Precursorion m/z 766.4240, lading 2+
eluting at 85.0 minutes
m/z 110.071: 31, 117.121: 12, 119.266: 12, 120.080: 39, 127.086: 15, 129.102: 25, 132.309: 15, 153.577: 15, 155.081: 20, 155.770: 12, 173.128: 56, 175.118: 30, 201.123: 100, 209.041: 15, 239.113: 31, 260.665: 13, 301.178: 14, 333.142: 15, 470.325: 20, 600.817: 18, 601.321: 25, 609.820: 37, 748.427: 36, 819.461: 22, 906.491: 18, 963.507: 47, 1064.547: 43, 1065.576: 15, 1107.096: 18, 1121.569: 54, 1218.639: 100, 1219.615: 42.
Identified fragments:
120.080  immonium F
127.086  int(PG-CO)
155.081  int(PG)
173.128  a2
175.118  y1
201.123  b2
600.817  y12-H2O 2+
601.321  y12-NH3 2+
609.820  y12 2+
748.427  y6
819.461  y7
906.491  y8
963.507  y9
1064.547  y10
1121.569  y11
1218.639  y12
Call: SLLPGTGSAAFELIR
Confidence: 99%
PTMs: none; Calculated monoisotopic mass: 1530.8406 Da; Protein match: Uncharacterized protein (NITMOv2_3356, A0A0K2GFL3); Stretches of unproven order: S1-L2, A10-I14

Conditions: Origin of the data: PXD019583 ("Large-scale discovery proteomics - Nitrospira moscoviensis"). Organism of origin: Nitrospira moscoviensis. Conditions of this sample: run type: fraction series; strain: M-1; genome: NZ_CP011801.1; material: cells; medium: NOB mineral salts medium with nitrite; setting: membrane bioreactor, steady state; extract: soluble protein fraction, high pH reversed-phase fractionated; fraction: high pH fraction 7. Digestion protease: trypsin. Run on Q Exactive.